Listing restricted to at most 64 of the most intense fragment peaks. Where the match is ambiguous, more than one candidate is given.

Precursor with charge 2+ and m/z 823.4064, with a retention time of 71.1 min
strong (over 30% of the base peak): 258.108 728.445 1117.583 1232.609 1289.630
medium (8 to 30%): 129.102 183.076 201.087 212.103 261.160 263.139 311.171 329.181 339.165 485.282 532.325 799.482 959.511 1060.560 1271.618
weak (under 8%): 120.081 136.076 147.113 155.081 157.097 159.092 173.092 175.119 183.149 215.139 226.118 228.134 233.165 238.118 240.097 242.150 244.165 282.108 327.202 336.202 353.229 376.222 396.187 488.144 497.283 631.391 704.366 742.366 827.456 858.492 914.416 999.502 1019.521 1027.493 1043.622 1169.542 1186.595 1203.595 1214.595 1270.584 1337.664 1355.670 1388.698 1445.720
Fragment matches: 120.081 is imm(F); 129.102 is internal GV-CO; 157.097 is internal GV; 173.092 is a2; 183.076 is b2-H2O; 201.087 is b2; 228.134 is internal AGV; 240.097 is b3-H2O; 258.108 is b3; 263.139 is y2; 339.165 is b4-H2O; 353.229 is internal PVR; 376.222 is y3; 396.187 is b5-H2O; 532.325 is y4; 631.391 is y5; 728.445 is y6; 799.482 is y7; 959.511 is y8; 1060.560 is y9; 1117.583 is y10; 1214.595 is y11-H2O; 1232.609 is y11; 1270.584 is b13; 1271.618 is y12-H2O; 1289.630 is y12; 1388.698 is y13; 1445.720 is y14
Leading candidate: EAGVGN(deam)GTC(cam)APVRLPF (0.99)
PTMs: deamidation on N6 and carbamidomethylation on C9; Monoisotopic mass: 1644.7930 Da; Precursor mass error: +3.2 ppm; Intensity explained: 69%; Protein's organism: Homo sapiens; Residues whose order the peaks leave open: E1-A2, P15-F16

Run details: The material is from Homo sapiens. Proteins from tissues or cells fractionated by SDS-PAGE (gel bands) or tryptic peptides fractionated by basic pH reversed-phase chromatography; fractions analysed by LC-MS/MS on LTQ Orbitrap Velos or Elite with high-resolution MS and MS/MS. Sample conditions: clinical group: histologically normal; time: adult; material: pancreas; extract: basic reversed-phase peptide fractionation; method: basic reversed-phase fractionation, LTQ Orbitrap Elite; fraction: 15. Ions fragmented via HCD.